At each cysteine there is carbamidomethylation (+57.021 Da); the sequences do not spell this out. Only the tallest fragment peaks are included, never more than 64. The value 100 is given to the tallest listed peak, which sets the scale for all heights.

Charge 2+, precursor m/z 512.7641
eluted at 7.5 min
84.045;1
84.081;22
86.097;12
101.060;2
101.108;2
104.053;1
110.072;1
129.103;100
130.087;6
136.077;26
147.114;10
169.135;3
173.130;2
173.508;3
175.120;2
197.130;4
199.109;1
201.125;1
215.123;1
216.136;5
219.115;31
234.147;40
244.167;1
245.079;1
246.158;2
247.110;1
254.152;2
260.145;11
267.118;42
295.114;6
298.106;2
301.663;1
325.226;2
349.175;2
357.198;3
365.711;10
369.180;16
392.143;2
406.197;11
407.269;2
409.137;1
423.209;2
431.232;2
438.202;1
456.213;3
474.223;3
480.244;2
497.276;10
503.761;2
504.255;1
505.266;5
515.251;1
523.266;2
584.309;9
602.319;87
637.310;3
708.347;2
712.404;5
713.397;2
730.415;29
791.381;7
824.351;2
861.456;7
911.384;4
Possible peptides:
#1 YMKPVGDSK, 0.99
Mods: none; Calculated mass: 1023.5059 Da; Precursor mass error: +7.5 ppm; Intensity explained: 82%; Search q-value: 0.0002; Protein's organism: Saccharomyces cerevisiae; Precursor neutral mass: 1023.514 Da
Interpreted peaks: y1-H2O = 129.103; y6 = 602.319; a2 = 267.118; y2 = 234.147; y7 = 730.415; immonium Y = 136.077; immonium K-NH3 = 84.081; int. PVGD = 369.180; y4 = 406.197; int. MK = 260.145; y1 = 147.114; y7^2 = 365.711; y6-H2O = 584.309; b7 = 791.381; y8 = 861.456; b2 = 295.114; y1-NH3 = 130.087; y5 = 505.266; y2-H2O = 216.136; y7-H2O = 712.404; int. PV = 197.130; int. PVGDS = 456.213; y7-NH3^2 = 357.198; int. PV-CO = 169.135; y8^2 = 431.232; immonium K = 101.108; int. PVG = 254.152; int. KPV = 325.226; precursor-H2O^2 = 503.761; y3 = 349.175; b3 = 423.209; precursor-NH3^2 = 504.255; immonium M = 104.053; y6^2 = 301.663

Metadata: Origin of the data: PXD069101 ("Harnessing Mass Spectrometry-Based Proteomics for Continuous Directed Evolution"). Taxonomy: Saccharomyces cerevisiae. Sample conditions: method: nano C18 LC, Orbitrap Fusion DDA, label-free. Enzyme: trypsin. Fragmentation was done with HCD.